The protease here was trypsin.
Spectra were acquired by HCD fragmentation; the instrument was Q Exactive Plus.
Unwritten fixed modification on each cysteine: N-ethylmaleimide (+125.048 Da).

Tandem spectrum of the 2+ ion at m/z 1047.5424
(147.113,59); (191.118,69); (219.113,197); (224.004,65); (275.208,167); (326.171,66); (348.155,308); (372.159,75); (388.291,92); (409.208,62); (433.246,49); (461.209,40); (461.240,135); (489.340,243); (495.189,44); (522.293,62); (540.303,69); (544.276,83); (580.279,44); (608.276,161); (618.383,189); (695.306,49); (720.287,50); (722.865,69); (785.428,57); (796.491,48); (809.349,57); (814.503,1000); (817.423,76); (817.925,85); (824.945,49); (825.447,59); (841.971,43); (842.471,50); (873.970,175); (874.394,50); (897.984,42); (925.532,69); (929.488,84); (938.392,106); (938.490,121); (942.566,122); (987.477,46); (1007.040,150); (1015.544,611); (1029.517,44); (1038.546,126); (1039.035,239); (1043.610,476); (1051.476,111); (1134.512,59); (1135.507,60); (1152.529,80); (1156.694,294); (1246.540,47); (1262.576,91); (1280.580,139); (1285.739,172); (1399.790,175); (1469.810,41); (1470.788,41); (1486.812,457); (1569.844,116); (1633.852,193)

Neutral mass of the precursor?
2093.070 Da. Working: subtract the proton mass 1.00728 from the m/z, then multiply by 2.

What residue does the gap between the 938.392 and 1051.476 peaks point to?
Here the gap is 113.084, a match for leucine or isoleucine (L/I) with its residue mass of 113.084.

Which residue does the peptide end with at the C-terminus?
Lysine, i.e. K.

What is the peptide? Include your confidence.
- FAELM(+15.99)SNEITQPVETIKK (confidence 0.99)

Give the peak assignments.
814.50 -> y7; 1015.54 -> precursor-CH4SO++; 1043.61 -> y9; 1486.81 -> y13; 348.16 -> b3; 1156.69 -> y10; 489.34 -> y4; 1039.04 -> precursor-NH3++; 219.11 -> b2; 1633.85 -> y14; 618.38 -> y5; 1399.79 -> y12; 873.97 -> y15++; 1285.74 -> y11; 275.21 -> y2; 608.28 -> b5; 1280.58 -> b11; 461.24 -> b4; 1038.55 -> precursor-H2O++; 942.57 -> y8; 938.49 -> y16++; 1569.84 -> y14-CH4SO; 1051.48 -> b9; 938.39 -> b8; 388.29 -> y3; 1262.58 -> b11-H2O; 817.93 -> y14++ isotope; 929.49 -> y16-H2O++; 544.28 -> b5-CH4SO; 1152.53 -> b10; 817.42 -> y14++; 540.30 -> internal PVETI; 925.53 -> y8-NH3; 191.12 -> a2; 326.17 -> internal PVE; 1135.51 -> b10-NH3; 147.11 -> y1; 1134.51 -> b10-H2O; 785.43 -> y14-CH4SO++; 809.35 -> b7; 842.47 -> y15-CH4SO++ isotope; 874.39 -> b8-CH4SO; 695.31 -> b6; 433.25 -> a4; 796.49 -> y7-H2O; 987.48 -> b9-CH4SO; 580.28 -> a5; 841.97 -> y15-CH4SO++; 461.21 -> internal AELM(+15.99)

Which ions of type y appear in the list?
y1, y2, y3, y4, y5, y7, y8, y9, y10, y11, y12, y13, y14, y15 and y16.

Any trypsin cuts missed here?
The count is 1, after K17.

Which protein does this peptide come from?
Fatty acid synthase (FASN1, B7Z001), residues 2441 to 2458; the same sequence is also encoded elsewhere (other genes: 1).

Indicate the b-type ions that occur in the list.
b2, b3, b4, b5, b6, b7, b8, b9, b10 and b11.